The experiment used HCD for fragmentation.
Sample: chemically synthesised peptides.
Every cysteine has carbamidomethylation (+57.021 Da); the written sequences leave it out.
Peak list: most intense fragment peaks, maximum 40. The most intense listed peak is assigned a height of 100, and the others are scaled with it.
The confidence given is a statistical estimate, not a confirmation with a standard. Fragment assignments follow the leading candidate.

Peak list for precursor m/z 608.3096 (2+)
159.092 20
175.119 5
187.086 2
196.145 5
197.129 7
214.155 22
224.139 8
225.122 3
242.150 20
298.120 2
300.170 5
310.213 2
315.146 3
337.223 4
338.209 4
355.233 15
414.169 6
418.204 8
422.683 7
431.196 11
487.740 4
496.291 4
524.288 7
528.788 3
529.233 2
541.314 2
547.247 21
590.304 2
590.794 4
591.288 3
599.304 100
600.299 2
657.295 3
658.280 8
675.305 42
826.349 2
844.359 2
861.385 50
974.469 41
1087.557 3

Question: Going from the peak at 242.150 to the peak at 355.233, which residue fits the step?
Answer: The separation is 113.083, consistent with leucine or isoleucine (L/I) at residue mass 113.084.

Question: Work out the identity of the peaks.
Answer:
175.119,y1
418.204,y3
547.247,y4
675.305,y5
861.385,y6
431.196,y6^2
974.469,y7
487.740,y7^2
1087.557,y8
242.150,b2
355.233,b3
541.314,b4
529.233,y4-18
657.295,y5-18
658.280,y5-17
844.359,y6-17
422.683,y6-17^2
224.139,b2-18
225.122,b2-17
337.223,b3-18
338.209,b3-17
524.288,b4-17
214.155,a2
599.304,parent-18^2
300.170,internal-LW
315.146,internal-WQ
159.092,immonium W

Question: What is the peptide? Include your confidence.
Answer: QLLWQENER
Confidence: 0.99